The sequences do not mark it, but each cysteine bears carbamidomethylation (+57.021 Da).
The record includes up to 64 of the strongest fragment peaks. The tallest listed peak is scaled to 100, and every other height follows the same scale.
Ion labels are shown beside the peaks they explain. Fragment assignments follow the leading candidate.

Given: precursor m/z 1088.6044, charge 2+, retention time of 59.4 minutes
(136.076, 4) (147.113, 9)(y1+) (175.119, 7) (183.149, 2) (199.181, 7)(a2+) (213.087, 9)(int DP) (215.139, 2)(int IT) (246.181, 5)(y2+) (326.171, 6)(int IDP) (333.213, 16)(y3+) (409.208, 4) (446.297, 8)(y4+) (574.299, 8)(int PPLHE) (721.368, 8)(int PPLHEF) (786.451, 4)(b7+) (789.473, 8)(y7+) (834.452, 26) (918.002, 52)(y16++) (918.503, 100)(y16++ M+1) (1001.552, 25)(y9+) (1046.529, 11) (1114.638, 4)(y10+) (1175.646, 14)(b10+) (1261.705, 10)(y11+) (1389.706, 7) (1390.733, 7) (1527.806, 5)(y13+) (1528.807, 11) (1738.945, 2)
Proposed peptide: LIDPPLHEFLPDITELSVK
Assignment confidence: 0.99
Modified residues: none | Formula: C102H162N22O30 | Intensity explained: 79% | Measured neutral mass: 2175.194 Da

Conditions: Digestion of the proteins employed trypsin. Spectra were acquired on Q Exactive HF.